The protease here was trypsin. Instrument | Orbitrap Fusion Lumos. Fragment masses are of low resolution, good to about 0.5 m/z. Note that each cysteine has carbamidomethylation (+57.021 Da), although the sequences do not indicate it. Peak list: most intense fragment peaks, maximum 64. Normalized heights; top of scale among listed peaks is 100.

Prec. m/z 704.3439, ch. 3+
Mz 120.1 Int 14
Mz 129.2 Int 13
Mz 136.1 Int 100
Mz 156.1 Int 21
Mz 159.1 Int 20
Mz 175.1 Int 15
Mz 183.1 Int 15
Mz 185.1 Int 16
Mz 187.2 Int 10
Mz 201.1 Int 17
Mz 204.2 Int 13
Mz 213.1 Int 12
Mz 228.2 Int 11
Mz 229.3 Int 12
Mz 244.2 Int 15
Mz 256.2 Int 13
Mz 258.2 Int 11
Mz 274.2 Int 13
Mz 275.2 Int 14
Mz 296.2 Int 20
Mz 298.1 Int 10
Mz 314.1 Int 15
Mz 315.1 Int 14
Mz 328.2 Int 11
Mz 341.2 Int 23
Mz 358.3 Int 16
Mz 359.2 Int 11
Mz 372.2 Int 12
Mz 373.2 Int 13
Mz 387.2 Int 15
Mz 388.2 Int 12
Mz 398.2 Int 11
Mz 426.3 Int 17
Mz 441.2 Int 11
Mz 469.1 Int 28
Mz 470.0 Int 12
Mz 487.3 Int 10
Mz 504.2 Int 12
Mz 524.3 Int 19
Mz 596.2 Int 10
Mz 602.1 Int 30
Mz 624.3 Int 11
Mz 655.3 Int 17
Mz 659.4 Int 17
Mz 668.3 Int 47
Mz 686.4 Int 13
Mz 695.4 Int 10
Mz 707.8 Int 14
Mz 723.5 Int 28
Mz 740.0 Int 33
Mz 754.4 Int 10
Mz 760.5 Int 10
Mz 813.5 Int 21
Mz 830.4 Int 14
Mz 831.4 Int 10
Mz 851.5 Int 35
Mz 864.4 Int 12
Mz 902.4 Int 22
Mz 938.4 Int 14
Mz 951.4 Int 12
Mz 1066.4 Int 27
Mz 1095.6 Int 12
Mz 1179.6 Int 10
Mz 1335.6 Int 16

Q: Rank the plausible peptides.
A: GSYPGWQPDANSPVMHLVR
Conf.: 99%
Next best: none close

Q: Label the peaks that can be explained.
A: 136.1 imm. Y, 159.1 imm. W, 175.1 y1, 256.2 y2-H2O, 274.2 y2, 328.2 y5(2+), 387.2 y3, 426.3 y7(2+), 524.3 y4, 602.1 y16(3+), 655.3 y5, 659.4 y12-H2O(2+), 668.3 y12(2+), 723.5 y13-H2O(2+), 754.4 y6, 851.5 y7, 902.4 y16(2+), 938.4 y8, 1335.6 y12